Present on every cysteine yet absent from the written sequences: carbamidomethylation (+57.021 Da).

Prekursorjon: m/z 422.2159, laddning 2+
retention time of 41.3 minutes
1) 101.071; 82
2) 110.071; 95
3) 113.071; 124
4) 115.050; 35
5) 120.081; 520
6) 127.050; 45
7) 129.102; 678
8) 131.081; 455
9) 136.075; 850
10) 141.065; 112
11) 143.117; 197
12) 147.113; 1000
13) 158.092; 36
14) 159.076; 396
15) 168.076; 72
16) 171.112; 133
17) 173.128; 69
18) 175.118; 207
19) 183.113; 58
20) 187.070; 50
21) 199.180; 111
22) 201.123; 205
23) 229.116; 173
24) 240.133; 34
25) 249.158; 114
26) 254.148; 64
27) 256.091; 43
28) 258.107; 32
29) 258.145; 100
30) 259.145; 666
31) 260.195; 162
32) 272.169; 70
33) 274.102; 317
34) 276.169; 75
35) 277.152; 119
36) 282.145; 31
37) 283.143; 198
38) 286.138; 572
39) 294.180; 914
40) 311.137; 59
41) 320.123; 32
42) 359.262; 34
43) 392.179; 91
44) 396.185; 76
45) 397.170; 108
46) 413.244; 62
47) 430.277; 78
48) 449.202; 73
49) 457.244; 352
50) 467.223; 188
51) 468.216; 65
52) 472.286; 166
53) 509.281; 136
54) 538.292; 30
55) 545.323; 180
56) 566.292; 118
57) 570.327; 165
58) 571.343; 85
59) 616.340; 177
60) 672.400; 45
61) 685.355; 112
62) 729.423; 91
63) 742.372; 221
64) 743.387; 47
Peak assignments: {"imm(F)": 120.081, "y1-H2O": 129.102, "a2": 131.081, "imm(Y)": 136.075, "b2-H2O": 141.065, "y1": 147.113, "b2": 159.076, "internal DL-CO": 201.123, "internal DL": 229.116, "b3-H2O": 256.091, "b3": 274.102, "y2-H2O": 276.169, "y2-NH3": 277.152, "internal YF-CO": 283.143, "internal GDL": 286.138, "y2": 294.180, "internal YF": 311.137, "internal DLY": 392.179, "internal GDLY": 449.202, "y3": 457.244, "y4": 570.327, "y5": 685.355, "y6": 742.372}
ID: TGDLYFK (confidence 0.99)
Molecular formula: C40H58N8O12 | Cleavages seen: 6 of 6 | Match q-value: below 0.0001 | From protein: Chaperone protein DnaJ (dnaJ, A0AA87TFE9) | Position in protein: 338-344 | Residues the ladder does not order: none

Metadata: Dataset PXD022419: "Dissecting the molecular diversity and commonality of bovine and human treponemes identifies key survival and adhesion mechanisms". Conditions of this sample: material: cell pellet. Digestion enzyme: trypsin. MS used: Q Exactive.